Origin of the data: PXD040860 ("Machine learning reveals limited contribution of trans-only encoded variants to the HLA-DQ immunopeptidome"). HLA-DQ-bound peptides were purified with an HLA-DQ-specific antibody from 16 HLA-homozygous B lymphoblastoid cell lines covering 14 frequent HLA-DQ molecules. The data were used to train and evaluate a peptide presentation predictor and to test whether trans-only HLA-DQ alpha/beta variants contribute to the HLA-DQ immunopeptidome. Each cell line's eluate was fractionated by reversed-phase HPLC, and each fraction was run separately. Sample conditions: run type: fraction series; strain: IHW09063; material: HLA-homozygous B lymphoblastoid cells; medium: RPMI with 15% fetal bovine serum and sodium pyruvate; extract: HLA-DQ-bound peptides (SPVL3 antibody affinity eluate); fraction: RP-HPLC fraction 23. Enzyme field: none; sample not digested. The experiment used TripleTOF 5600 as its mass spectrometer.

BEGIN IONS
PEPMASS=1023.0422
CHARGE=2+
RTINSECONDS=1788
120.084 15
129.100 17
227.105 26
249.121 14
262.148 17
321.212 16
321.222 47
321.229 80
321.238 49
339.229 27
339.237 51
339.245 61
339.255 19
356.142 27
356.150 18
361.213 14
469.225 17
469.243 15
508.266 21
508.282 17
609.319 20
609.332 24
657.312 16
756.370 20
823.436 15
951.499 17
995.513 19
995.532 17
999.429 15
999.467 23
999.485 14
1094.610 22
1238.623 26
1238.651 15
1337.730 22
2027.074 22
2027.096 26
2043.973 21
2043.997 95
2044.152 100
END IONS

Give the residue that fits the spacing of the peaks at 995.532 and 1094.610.
Peak-to-peak difference 99.078; matches valine (V), residue mass 99.068.

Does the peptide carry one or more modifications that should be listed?
Negative.

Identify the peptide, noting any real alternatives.
KPIPEELGMVQDVTFVDK
Conf.: almost certain

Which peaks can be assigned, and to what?
120.084 immonium F | 262.148 y2 | 321.229 b3-H2O | 339.237 b3 | 356.150 internal PEE | 361.213 y3 | 469.243 internal IPEE | 508.282 y4 | 609.319 y5 | 823.436 y7 | 951.499 y8 | 995.532 b9 | 1094.610 b10 | 1238.623 y11 | 1337.730 b12